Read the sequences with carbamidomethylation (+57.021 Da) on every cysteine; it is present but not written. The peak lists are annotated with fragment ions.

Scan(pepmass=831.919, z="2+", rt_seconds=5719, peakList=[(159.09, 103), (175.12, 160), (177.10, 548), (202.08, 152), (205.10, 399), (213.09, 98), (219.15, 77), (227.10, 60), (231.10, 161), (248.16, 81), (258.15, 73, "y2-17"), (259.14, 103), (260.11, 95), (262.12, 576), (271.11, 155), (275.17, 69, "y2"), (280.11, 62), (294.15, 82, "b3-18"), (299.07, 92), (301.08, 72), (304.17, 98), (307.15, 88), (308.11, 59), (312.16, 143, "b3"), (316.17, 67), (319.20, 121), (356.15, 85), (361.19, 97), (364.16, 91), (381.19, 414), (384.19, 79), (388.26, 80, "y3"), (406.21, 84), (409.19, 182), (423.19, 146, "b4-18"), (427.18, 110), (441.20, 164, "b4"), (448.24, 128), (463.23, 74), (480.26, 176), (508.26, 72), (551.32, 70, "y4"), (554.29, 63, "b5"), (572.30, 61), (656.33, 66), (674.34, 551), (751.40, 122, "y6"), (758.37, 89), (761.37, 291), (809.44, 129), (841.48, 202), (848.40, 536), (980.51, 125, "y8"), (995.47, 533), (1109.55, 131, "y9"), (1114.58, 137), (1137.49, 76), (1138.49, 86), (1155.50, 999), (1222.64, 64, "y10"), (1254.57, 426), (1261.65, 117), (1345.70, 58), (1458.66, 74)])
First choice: [Gln->pyro-Glu]-QVTELETQAEYLQK (highly likely)
Modified residues: cyclisation to pyroglutamate on the N-terminus; Formula: C73H115N17O27; Calculated monoisotopic mass: 1661.8148 Da; Bonds covered: 8 of 13; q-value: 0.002
Looks chimeric with: GFGFVCFSSPEEATK, 2+, precursor 831.88. Ions: 205.10 (b2), 248.16 (y2), 262.12 (b3), 319.20 (y3), 409.19 (b4), 448.24 (y4), 674.34 (y6), 761.37 (y7), 848.40 (y8), 995.47 (y9), 1155.50 (y10), 1254.57 (y11), 1458.66 (y13)

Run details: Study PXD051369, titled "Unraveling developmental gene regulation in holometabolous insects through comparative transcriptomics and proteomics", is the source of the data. Organism: Bombyx mori. The sample: material: whole animal; time: pupa, day 3 post-pupation; stage: pupa. The sample was digested using trypsin. Setup: Orbitrap Exploris 480, HCD.